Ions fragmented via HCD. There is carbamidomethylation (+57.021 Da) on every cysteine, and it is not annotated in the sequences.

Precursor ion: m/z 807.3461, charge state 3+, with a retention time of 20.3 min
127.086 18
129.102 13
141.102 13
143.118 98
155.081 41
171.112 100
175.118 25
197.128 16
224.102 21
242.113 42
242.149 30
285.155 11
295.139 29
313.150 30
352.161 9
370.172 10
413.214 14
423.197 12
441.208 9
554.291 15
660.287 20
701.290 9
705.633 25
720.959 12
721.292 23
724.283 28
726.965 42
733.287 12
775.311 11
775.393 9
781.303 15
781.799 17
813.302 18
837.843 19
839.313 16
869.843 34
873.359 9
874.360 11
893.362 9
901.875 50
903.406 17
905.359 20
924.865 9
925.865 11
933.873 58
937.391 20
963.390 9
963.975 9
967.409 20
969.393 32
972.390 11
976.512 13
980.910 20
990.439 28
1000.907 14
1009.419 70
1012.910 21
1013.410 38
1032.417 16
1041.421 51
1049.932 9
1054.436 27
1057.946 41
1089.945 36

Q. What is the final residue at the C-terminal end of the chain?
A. Arginine, i.e. R.

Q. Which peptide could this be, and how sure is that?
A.
* GLAPGSAGALCCNHSKDNQM(ox)CR (0.99)

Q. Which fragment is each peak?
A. {"171.112": "b2", "143.118": "a2", "1009.419": "y18-64^2", "933.873": "y15^2", "1041.421": "y18^2", "901.875": "y15-64^2", "242.113": "internal PGS", "726.965": "y19^3", "155.081": "internal PG", "1057.946": "y19-64^2", "1013.410": "y17^2 iso1", "1089.945": "y19^2", "869.843": "y13^2", "969.393": "y16^2", "242.149": "b3", "313.150": "internal APGS", "724.283": "y5", "990.439": "y8-64", "1054.436": "y8", "175.118": "y1", "224.102": "internal PGS-18", "1012.910": "y17^2", "967.409": "y7", "660.287": "y5-64", "905.359": "y14^2", "980.910": "y17-64^2", "937.391": "y16-64^2", "837.843": "y13-64^2", "813.302": "y12^2", "127.086": "internal PG-28", "903.406": "y7-64", "781.799": "y12-64^2 iso1", "839.313": "y6", "1032.417": "y18-18^2", "554.291": "b7", "781.303": "y12-64^2", "733.287": "y11^2", "775.311": "y6-64", "370.172": "internal PGSAG", "701.290": "y11-64^2", "924.865": "y15-18^2", "873.359": "y14-64^2", "441.208": "internal PGSAGA"}